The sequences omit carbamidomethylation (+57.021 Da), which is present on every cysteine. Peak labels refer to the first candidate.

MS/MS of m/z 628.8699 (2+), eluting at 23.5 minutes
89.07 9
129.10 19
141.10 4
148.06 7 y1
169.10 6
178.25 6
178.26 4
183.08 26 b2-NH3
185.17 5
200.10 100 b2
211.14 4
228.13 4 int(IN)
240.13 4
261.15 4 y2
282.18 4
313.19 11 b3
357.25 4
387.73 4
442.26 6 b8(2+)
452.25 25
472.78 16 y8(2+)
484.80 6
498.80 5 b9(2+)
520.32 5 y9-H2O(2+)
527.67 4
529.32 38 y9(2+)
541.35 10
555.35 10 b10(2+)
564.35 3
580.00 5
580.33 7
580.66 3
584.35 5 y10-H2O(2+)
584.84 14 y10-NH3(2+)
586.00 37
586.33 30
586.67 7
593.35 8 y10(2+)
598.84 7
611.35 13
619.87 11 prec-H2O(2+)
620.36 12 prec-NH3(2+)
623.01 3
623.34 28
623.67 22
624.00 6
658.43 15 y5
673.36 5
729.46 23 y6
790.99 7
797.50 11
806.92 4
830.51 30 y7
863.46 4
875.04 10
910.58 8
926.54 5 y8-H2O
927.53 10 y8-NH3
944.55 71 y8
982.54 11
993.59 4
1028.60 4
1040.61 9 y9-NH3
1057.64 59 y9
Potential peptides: {"AQINTAKRLLE": "secure"}
Molecular formula: C54H97N17O17
Error: +0.3 ppm
Cleavages seen: 9 of 10
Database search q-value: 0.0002
From protein: Probable ATP-dependent RNA helicase DDX27 (DDX27, Q96GQ7)
Protein positions: 597-607
Species: Homo sapiens
Precursor neutral mass: 1255.725 Da

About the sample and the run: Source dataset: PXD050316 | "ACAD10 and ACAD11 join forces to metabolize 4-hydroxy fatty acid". Derived from Homo sapiens. The sample: material: cell lysate affinity pull-down; extract: anti-HA pull-down. Digestion enzyme: Glu-C. Spectra were acquired by HCD fragmentation; the instrument was Orbitrap Fusion Lumos.